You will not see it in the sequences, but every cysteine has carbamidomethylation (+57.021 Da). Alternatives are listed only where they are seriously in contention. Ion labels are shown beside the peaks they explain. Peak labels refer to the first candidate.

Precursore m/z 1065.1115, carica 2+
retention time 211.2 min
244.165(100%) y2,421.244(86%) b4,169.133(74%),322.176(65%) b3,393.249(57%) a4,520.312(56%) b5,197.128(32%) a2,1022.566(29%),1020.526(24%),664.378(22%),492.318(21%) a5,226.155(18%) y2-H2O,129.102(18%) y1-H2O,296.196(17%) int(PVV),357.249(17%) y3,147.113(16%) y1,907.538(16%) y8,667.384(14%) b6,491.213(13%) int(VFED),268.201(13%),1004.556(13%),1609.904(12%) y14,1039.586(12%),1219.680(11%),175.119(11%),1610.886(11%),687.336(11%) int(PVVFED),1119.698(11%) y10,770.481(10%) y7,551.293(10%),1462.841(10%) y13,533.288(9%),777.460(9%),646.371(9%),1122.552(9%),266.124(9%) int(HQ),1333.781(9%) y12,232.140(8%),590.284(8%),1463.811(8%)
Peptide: (-17.03)-QLPVVFEDVVLHQATILPK
Certainty: 0.99
Runners-up: none in contention
Intensity explained: 68%
Bonds covered: 11 of 18
Species: Homo sapiens
Neutral mass: 2128.208 Da
Residues the ladder does not order: Q1-P3, D8-V9, V10-L11, Q13-I16

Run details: Species of origin: Homo sapiens. Deep proteomic profiling of 40 formalin-fixed paraffin-embedded breast tumours of three subtypes (oestrogen/progesterone receptor positive, Her2 positive and triple negative) to find subtype-specific protein networks and a predictive protein signature. Each tumour was spiked with a heavy-labelled super-SILAC mix of breast cell lines and fractionated into about six peptide fractions. The super-SILAC mix was also run alone. Conditions of this sample: material: breast tumour tissue (FFPE) spiked with super-SILAC mix. Fragmentation by HCD.